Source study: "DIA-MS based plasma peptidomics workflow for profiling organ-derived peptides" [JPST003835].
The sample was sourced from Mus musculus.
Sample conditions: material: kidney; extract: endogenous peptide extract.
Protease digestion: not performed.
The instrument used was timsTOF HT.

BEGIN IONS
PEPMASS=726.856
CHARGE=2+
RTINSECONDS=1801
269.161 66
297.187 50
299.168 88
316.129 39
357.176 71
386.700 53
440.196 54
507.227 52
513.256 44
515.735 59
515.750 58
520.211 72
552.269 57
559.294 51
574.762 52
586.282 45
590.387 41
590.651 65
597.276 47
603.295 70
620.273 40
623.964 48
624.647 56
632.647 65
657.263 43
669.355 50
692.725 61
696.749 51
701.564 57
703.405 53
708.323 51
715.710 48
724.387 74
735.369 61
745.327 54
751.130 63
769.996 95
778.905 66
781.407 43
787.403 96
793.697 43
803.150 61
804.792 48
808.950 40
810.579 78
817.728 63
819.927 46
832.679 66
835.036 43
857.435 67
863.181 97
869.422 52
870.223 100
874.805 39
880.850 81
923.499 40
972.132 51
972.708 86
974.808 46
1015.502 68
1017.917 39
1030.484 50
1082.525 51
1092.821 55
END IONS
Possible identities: {"KDFDPAINEYLQ": "strong, 90%"}
Theoretical neutral mass: 1451.6933 Da; Intensity explained: 10%; Observed mass: 1451.697 Da; Order taken from the database: K1-I7, L11-Q12
Annotation: 507.23 is b9-NH3++; 515.75 is b9++; 552.27 is y4; 597.28 is b10++; 787.40 is b7; 1030.48 is b9